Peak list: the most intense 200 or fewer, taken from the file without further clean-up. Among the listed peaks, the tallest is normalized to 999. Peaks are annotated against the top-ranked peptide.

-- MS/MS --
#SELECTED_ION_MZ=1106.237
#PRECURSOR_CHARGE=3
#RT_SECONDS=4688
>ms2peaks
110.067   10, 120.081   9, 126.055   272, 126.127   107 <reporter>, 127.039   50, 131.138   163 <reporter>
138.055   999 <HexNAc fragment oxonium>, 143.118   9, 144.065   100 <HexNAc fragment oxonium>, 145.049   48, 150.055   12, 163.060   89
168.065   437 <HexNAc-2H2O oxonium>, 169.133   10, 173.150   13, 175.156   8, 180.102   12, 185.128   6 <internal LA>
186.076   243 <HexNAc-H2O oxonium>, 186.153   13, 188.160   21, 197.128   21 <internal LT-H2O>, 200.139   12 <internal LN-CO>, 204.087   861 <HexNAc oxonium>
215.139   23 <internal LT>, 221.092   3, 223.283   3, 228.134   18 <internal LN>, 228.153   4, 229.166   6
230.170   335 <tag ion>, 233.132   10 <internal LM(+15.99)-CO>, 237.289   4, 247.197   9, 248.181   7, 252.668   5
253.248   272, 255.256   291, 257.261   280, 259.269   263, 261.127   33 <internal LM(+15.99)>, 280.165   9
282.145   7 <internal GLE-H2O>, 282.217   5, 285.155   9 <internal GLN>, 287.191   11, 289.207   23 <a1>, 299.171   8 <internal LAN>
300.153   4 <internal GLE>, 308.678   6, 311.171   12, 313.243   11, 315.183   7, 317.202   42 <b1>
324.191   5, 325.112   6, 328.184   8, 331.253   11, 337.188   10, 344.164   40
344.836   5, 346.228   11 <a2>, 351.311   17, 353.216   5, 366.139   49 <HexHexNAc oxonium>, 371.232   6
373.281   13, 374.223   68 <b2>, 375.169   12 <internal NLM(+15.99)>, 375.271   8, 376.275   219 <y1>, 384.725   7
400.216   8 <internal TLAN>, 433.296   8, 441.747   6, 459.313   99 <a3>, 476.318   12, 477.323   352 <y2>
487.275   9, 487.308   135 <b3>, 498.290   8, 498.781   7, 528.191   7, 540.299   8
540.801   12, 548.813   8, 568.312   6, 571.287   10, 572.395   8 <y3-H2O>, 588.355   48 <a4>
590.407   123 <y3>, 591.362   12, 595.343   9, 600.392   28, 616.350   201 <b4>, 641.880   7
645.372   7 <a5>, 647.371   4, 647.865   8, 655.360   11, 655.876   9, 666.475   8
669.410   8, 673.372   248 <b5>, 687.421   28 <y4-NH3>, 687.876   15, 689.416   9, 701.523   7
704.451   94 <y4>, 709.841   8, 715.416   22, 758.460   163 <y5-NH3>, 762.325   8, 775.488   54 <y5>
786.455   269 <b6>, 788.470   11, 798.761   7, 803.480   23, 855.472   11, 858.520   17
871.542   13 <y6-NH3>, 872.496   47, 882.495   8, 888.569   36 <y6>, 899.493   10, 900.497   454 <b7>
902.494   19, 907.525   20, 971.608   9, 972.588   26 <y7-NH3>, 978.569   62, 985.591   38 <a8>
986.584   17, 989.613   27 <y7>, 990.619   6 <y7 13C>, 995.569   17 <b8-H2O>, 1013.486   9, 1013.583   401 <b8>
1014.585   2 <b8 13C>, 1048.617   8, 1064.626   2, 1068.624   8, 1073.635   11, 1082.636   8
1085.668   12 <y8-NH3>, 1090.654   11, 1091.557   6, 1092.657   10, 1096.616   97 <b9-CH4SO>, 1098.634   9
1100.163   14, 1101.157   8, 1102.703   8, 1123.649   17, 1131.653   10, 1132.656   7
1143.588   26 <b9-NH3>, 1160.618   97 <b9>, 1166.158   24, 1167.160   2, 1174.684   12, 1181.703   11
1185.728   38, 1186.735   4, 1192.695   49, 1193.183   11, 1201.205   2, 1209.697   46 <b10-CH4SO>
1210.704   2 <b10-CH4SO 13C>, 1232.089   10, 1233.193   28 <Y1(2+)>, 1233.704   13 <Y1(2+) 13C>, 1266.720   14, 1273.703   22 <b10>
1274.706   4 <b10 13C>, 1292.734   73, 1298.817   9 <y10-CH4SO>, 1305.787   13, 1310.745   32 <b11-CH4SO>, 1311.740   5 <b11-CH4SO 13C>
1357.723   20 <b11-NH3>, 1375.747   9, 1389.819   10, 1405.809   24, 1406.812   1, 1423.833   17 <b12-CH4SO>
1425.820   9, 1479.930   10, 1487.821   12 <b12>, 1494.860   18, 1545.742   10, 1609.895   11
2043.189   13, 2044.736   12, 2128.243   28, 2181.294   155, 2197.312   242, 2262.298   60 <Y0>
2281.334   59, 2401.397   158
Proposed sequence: (+229.16)-SGLEGLNLM(+15.99)LTLAN(+1054.37)ITK(+229.16)
Conf.: 90%
Chemical formula: C134[13C]8H244N24[15N]2O60S | Intensity explained: 66% | Cleavages seen: 16 of 16 | Protein's organism: Pisum sativum | Precursor neutral mass: 3315.689 Da | Stretches of unproven order: none

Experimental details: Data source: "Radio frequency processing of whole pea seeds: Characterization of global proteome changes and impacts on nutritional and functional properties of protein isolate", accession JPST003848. This sample is of Lathyrus oleraceus subsp. oleraceus origin. The digestion used trypsin. Instrument used: Q Exactive.